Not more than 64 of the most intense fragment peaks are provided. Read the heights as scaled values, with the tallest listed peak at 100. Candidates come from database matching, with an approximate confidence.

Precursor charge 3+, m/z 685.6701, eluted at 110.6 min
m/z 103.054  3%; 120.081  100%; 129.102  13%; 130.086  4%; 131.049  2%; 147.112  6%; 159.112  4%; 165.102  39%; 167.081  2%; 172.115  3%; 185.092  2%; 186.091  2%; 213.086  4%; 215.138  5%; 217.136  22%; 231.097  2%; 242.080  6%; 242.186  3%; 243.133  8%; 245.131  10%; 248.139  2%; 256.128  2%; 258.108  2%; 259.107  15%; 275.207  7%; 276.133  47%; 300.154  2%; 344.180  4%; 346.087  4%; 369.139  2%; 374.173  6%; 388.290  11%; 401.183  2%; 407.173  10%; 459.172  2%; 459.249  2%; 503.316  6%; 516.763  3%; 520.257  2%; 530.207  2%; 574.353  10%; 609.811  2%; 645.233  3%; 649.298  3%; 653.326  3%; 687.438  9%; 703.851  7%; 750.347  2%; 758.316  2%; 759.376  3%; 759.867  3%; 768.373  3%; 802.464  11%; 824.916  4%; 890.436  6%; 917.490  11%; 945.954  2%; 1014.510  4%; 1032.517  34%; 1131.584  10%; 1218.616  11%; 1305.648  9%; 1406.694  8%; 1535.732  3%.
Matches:
  FQMLETSSVDDDLADLKK (secure, 99%)
Calculated mass: 2053.9878 Da
Mass error: +0.3 ppm
Matched intensity: 84%
Fragment matches: F immonium (120.081); y_1-H2O+ (129.102); y_1-NH3+ (130.086); y_1+ (147.112); internal ET-H2O (213.086); internal LE-CO (215.138); internal ML-CO (217.136); internal ET (231.097); internal LK (242.186); internal LE (243.133); internal ML (245.131); a_2+ (248.139); b_2-NH3+ (259.107); y_2+ (275.207); b_2+ (276.133); internal DLA (300.154); internal LET (344.180); internal DDD (346.087); internal MLE (374.173); y_3+ (388.290); b_3+ (407.173); internal DDDL (459.172); y_8++ (459.249); y_4+ (503.316); y_9++ (516.763); b_4+ (520.257); y_5+ (574.353); y_11++ (609.811); b_5+ (649.298); y_12++ (653.326); y_6+ (687.438); y_13++ (703.851); b_6+ (750.347); y_14++ (768.373); y_7+ (802.464); y_15++ (824.916); y_16++ (890.436); y_8+ (917.490); y_9-H2O+ (1014.510); y_9+ (1032.517); y_10+ (1131.584); y_11+ (1218.616); y_12+ (1305.648); y_13+ (1406.694); y_14+ (1535.732)

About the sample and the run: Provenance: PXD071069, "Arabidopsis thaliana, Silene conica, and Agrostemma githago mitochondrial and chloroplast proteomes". Experimental condition: organism: Arabidopsis thaliana; strain: Col-0; material: purified chloroplasts from rosette leaves; time: about 9 weeks after sowing; medium: potting mix, short day (10 h light); extract: PreOmics iST lysis, S-trap tryptic digest. The peptides come from proteins digested with trypsin. MS2 spectra: HCD, acquired on Q Exactive HF.